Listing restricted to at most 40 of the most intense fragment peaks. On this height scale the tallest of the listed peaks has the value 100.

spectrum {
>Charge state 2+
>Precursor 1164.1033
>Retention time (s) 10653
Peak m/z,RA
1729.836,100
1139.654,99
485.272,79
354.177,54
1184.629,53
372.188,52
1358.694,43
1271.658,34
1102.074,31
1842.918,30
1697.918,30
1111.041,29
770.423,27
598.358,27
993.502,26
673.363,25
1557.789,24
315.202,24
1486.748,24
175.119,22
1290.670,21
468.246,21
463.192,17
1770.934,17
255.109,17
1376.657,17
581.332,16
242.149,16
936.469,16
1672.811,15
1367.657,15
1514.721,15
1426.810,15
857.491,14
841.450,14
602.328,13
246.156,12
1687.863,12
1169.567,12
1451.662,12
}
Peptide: [Carbamidomethyl]-AGSVLIGDAQSSPTEALAQDIAR (0.30)
Ions assigned: 1729.836 is y17, 485.272 is b5, 354.177 is b4-H2O, 1184.629 is y11, 372.188 is b4, 1358.694 is y13, 1271.658 is y12, 1842.918 is y18, 598.358 is b6, 673.363 is y6, 1557.789 is y15, 1486.748 is y14, 175.119 is y1, 255.109 is b3-H2O, 1672.811 is y16, 857.491 is y8, 841.450 is b9, 602.328 is y5, 246.156 is y2

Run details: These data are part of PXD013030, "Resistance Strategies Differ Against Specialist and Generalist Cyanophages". Recorded for this sample: organism: Synechococcus; treatment: cyanophage infection. The peptides result from digestion with trypsin. Data were collected with HCD fragmentation on Q Exactive.